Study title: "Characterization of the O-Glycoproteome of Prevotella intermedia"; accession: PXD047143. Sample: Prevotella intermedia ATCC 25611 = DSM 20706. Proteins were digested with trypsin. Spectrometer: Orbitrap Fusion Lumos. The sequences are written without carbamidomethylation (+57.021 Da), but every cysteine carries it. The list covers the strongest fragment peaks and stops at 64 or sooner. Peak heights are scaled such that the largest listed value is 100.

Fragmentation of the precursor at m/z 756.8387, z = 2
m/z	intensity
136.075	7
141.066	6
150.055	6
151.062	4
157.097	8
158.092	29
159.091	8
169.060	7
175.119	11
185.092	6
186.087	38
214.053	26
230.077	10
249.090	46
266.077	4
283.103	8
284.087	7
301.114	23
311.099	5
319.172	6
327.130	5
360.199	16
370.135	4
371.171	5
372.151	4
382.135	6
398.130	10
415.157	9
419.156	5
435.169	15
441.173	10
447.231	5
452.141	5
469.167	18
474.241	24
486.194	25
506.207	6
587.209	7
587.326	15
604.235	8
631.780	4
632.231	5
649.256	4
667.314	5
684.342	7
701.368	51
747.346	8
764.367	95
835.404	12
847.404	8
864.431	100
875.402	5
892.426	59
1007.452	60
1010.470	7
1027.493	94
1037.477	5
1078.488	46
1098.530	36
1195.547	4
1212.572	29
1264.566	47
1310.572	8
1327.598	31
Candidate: NADNAYYNLNGQR 90%
Modified residues: none; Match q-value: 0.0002; Order not shown by the fragments: N1-A2, G11-Q12
Peak identities: 136.08 imm. Y, 158.09 a2, 169.06 b2-NH3, 175.12 y1, 186.09 b2, 230.08 internal DN, 283.10 b3-H2O, 284.09 b3-NH3, 301.11 b3, 360.20 y3, 372.15 internal ADNA, 398.13 b4-NH3, 415.16 b4, 441.17 internal YYN, 469.17 b5-NH3, 474.24 y4, 486.19 b5, 587.33 y5, 632.23 b6-NH3, 649.26 b6, 684.34 y6-NH3, 701.37 y6, 847.40 y7-NH3, 864.43 y7, 1010.47 y8-NH3, 1027.49 y8, 1098.53 y9, 1195.55 y10-NH3, 1212.57 y10, 1310.57 y11-NH3, 1327.60 y11